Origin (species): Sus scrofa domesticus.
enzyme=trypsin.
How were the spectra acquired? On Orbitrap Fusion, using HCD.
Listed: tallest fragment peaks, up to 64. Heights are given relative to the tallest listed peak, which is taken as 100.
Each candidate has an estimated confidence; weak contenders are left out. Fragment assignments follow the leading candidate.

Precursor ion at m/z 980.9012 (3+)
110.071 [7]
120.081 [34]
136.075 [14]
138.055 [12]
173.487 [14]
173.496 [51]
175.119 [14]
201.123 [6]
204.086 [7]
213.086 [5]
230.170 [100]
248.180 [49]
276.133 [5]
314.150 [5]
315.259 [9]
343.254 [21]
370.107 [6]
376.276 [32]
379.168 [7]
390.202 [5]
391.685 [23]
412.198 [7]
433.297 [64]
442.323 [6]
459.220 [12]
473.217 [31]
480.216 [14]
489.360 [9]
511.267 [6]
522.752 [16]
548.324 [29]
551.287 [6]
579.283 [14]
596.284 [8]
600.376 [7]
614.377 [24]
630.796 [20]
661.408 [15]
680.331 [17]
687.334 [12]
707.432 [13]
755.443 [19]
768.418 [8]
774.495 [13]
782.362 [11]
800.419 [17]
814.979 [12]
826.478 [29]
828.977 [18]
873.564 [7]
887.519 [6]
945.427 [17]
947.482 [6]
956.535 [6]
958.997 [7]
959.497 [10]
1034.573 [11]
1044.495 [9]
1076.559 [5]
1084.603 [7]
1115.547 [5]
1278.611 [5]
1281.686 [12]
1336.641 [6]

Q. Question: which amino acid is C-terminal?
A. K (lysine).

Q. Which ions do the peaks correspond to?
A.
376.276: y1 +K(tmt)
433.297: y2 +G
548.324: y3 +N(deam)
661.408: y4 +L
774.495: y5 +L
873.564: y6 +V
343.254: b1 +(tmt)-I
442.323: b2 +V
614.377: b8²⁺
755.443: b11²⁺ +PGQ
828.977: b12²⁺ +F
1034.573: b15²⁺ +PWQ
315.259: a1
412.198: internal PWQ
511.267: internal PWQV
120.081: immonium F
230.170: cleaved tag

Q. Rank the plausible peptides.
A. (tmt)-IVGGENAK(tmt)PGQFPWQVLLN(deam)GK(tmt) - high

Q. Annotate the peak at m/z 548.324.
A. The signal at m/z 548.324 is annotated y3: the last 3 residues (NGK), charge 1+.

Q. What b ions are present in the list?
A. b1, b2, b8, b11, b12 and b15.